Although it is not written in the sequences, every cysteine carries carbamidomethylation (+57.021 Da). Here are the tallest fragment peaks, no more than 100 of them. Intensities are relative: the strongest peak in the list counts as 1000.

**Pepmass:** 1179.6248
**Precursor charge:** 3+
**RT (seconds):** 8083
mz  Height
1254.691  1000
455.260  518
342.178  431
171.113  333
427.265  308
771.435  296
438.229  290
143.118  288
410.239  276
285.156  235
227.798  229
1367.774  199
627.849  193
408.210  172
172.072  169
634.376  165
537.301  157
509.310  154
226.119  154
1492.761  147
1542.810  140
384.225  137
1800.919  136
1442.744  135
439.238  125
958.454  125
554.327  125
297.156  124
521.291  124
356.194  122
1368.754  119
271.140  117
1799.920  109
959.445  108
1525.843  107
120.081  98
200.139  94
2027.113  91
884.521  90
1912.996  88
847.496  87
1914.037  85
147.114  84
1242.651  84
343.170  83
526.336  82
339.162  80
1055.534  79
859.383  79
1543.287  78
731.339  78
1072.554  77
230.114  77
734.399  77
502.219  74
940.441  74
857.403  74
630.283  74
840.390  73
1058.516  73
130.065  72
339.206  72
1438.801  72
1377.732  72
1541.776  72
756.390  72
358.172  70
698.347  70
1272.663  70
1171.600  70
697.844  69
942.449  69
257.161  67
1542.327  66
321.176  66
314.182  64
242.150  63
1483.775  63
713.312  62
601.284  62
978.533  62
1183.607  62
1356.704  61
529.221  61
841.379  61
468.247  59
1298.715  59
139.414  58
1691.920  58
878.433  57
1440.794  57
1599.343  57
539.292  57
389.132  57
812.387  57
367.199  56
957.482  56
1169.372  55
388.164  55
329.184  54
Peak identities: 143.12 is a2 | 147.11 is y1 | 171.11 is b2 | 172.07 is GN internal | 200.14 is a3 | 230.11 is QT internal | 242.15 is IQ internal | 271.14 is VGN internal | 285.16 is GNI internal | 314.18 is a4 | 321.18 is y3 | 329.18 is TQV internal | 342.18 is b4 | 358.17 is QTQ internal | 384.23 is VGNI internal | 388.16 is LNC internal | 389.13 is TGDD internal | 408.21 is y4 | 427.27 is a5 | 438.23 is b5-NH3 | 455.26 is b5 | 521.29 is y5 | 526.34 is a6 | 537.30 is b6-NH3 | 554.33 is b6 | 627.85 is y11²⁺ | 634.38 is y6 | 734.40 is PCLLHL internal | 771.44 is y7 | 884.52 is y8 | 942.45 is b10 | 1055.53 is b11 | 1183.61 is b12 | 1254.69 is y11 | 1367.77 is y12 | 1438.80 is y13 | 1525.84 is y14 | 1799.92 is y16 | 1800.92 is y16 M+1 | 1913.00 is y17
Leading candidate: AVGNIVTGDDIQTQVILNCSALPCLLHLLSSSK 0.99
Modified residues: only the fixed ones
Elemental formula: C152H258N42O50S2
Calculated monoisotopic mass: 3535.8378 Da
Cleavages seen: 20 of 32
From protein: Importin subunit alpha-7 (Kpna6, O35345)
Protein's organism: Mus musculus
Measured neutral mass: 3535.853 Da
Stretches of unproven order: A1-V2, G3-N4, T7-D10, T13-I16, N18-C19, P23-L25

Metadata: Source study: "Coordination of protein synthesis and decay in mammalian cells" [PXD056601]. Species of origin: Mus musculus. Proteins were cut into peptides with trypsin. These are HCD spectra acquired on Orbitrap Exploris 480.